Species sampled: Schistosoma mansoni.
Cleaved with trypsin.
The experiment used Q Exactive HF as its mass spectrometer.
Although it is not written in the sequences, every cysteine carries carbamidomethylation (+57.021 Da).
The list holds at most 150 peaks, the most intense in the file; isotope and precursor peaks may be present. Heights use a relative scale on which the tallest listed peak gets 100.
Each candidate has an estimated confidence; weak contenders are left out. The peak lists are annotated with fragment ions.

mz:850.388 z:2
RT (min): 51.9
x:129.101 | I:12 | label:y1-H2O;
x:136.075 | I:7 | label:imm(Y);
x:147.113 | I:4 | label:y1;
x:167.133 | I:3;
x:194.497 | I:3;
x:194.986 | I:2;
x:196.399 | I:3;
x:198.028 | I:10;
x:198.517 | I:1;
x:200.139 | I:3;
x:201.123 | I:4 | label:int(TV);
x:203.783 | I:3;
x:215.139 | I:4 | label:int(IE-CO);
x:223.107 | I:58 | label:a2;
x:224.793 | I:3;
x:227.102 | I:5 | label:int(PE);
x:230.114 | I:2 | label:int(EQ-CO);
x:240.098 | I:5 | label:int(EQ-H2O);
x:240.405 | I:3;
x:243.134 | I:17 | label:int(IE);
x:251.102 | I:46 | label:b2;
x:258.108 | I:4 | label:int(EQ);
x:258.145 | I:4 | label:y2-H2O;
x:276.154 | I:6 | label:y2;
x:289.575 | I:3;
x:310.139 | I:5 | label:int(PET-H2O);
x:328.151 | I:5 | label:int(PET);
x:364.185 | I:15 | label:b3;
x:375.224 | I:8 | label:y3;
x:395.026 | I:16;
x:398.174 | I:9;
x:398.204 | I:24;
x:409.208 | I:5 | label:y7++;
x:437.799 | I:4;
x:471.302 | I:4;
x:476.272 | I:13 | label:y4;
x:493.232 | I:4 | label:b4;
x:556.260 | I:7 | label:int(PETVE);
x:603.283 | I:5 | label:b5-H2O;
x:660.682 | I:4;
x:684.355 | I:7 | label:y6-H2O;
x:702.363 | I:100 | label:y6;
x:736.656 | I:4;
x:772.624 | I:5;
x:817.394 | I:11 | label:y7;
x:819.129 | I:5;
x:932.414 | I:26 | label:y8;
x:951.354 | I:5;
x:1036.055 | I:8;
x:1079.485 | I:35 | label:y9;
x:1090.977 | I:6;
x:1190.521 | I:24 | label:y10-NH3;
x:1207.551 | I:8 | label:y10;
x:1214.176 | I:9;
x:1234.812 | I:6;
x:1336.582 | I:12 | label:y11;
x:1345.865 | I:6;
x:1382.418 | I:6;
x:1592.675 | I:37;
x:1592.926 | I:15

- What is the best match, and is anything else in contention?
  SYIEQFDDPETVEK
Confidence: very high, 99%